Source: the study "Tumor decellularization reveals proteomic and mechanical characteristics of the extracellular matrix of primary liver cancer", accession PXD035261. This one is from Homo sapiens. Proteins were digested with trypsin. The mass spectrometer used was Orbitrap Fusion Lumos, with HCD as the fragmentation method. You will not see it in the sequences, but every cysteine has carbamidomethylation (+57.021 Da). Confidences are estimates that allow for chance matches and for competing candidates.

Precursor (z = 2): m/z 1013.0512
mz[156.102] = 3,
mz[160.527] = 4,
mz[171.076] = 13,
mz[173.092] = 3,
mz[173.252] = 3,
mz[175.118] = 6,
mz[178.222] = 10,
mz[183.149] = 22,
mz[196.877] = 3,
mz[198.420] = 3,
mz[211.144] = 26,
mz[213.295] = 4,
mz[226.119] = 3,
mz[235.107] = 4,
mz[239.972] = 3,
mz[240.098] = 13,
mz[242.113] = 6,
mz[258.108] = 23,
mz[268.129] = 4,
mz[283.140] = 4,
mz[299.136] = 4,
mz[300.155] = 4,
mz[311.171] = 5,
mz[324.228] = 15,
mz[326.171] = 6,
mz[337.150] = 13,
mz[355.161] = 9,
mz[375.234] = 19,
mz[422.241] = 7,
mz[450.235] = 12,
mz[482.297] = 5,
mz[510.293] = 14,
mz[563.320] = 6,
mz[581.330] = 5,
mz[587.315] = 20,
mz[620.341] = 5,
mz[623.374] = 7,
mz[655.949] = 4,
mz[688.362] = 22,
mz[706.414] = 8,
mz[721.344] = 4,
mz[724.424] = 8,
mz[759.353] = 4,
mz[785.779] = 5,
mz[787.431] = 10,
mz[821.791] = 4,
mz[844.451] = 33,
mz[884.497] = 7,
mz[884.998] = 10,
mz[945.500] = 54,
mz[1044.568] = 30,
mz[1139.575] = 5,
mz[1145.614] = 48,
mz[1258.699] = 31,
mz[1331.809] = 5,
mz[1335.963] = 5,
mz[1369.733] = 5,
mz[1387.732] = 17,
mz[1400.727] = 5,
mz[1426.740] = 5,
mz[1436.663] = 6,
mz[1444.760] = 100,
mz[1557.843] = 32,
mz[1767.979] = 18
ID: EQPLLGELTVTGVTPDSLR
Est. probability: 0.99
Theoretical neutral mass: 2024.0790 Da; Share of listed intensity explained: 80%; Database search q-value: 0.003; Protein: Tenascin-X (TNXB, P22105); Organism: Homo sapiens; Measured neutral mass: 2024.088 Da; Specificity: one end was not made by the enzyme
Peaks accounted for:
- y1, 175.12
- y3, 375.23
- y5, 587.32
- y6, 688.36
- y7, 787.43
- y8, 844.45
- y9, 945.50
- y10, 1044.57
- y11, 1145.61
- y12, 1258.70
- y13, 1387.73
- y14, 1444.76
- y15, 1557.84
- y17, 1767.98
- y17²⁺, 884.50
- b2, 258.11
- b3, 355.16
- b5, 581.33
- y13-H2O, 1369.73
- y14-H2O, 1426.74
- b2-H2O, 240.10
- b3-H2O, 337.15
- b4-H2O, 450.24
- b5-H2O, 563.32
- b6-H2O, 620.34
- int. PL-CO, 183.15
- int. PL, 211.14
- int. QP, 226.12
- int. LGE, 300.16
- int. PLL, 324.23
- int. PLLGE, 510.29
- int. PLLGEL, 623.37
- y17²⁺ M+1, 885.00